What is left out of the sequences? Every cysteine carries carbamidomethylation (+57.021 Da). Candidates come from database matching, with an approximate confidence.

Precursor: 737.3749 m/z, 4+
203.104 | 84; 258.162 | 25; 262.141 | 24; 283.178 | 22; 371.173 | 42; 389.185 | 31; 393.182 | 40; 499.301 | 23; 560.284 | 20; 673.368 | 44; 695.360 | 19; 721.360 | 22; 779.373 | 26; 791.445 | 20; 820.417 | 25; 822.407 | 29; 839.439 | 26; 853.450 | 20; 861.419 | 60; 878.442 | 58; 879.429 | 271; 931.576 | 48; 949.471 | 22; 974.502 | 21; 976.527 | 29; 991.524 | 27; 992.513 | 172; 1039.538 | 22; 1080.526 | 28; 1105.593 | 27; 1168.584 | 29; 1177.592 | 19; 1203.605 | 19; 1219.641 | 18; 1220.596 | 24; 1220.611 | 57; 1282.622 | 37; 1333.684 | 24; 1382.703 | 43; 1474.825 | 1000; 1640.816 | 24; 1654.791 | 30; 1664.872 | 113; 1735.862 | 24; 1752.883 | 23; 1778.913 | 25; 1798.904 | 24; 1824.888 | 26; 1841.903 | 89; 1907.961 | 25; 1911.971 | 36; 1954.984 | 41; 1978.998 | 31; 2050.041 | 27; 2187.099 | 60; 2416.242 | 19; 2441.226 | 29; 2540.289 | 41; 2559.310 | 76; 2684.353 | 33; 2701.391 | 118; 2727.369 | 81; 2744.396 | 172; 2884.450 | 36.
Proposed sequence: TTWVTK(carb)HAAENPGKYNILGTNTIMDK
Reliability: 85%
Modifications: carbamylation on K6 | Molecular formula: C129H204N36O41S | Calculated monoisotopic mass: 2945.4705 Da | Bond coverage: 19 of 25 | Source protein: Heterogeneous nuclear ribonucleoprotein U (HNRNPU, Q00839) | Protein positions: 511-536 | Observed mass: 2945.470 Da
Ions assigned:
203.104 | 84 [b2+]; 258.162 | 25 [none]; 262.141 | 24 [y2+]; 283.178 | 22 [internal PGK]; 371.173 | 42 [b3-H2O+]; 389.185 | 31 [b3+]; 393.182 | 40 [y3+]; 499.301 | 23 [none]; 560.284 | 20 [internal PGKYN]; 673.368 | 44 [internal PGKYNI]; 695.360 | 19 [none]; 721.360 | 22 [y6+]; 779.373 | 26 [none]; 791.445 | 20 [none]; 820.417 | 25 [y22+++]; 822.407 | 29 [y7+]; 839.439 | 26 [none]; 853.450 | 20 [y23+++]; 861.419 | 60 [y8-H2O+]; 878.442 | 58 [none]; 879.429 | 271 [y8+]; 931.576 | 48 [none]; 949.471 | 22 [none]; 974.502 | 21 [y9-H2O+]; 976.527 | 29 [none]; 991.524 | 27 [none]; 992.513 | 172 [y9+]; 1039.538 | 22 [b9+]; 1080.526 | 28 [none]; 1105.593 | 27 [y10+]; 1168.584 | 29 [b10+]; 1177.592 | 19 [none]; 1203.605 | 19 [none]; 1219.641 | 18 [y11+]; 1220.596 | 24 [none]; 1220.611 | 57 [none]; 1282.622 | 37 [b11+]; 1333.684 | 24 [none]; 1382.703 | 43 [y12+]; 1474.825 | 1000 [none]; 1640.816 | 24 [none]; 1654.791 | 30 [none]; 1664.872 | 113 [y15+]; 1735.862 | 24 [none]; 1752.883 | 23 [none]; 1778.913 | 25 [y16+]; 1798.904 | 24 [none]; 1824.888 | 26 [b16-NH3+]; 1841.903 | 89 [b16+]; 1907.961 | 25 [y17+]; 1911.971 | 36 [none]; 1954.984 | 41 [b17+]; 1978.998 | 31 [y18+]; 2050.041 | 27 [y19+]; 2187.099 | 60 [y20+]; 2416.242 | 19 [none]; 2441.226 | 29 [b22+]; 2540.289 | 41 [y23-H2O+]; 2559.310 | 76 [none]; 2684.353 | 33 [none]; 2701.391 | 118 [none]; 2727.369 | 81 [y24-NH3+]; 2744.396 | 172 [y24+]; 2884.450 | 36 [none].

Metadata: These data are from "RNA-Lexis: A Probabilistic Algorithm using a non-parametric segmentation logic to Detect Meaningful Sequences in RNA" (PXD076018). Taxon: Homo sapiens. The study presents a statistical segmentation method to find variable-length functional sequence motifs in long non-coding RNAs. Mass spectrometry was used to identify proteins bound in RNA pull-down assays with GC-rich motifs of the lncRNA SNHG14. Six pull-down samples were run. Proteins were cut into peptides with trypsin. The instrument used was Orbitrap Exploris 480. Fragment m/z values are singly charged equivalents where a charge could be assigned, and as recorded otherwise.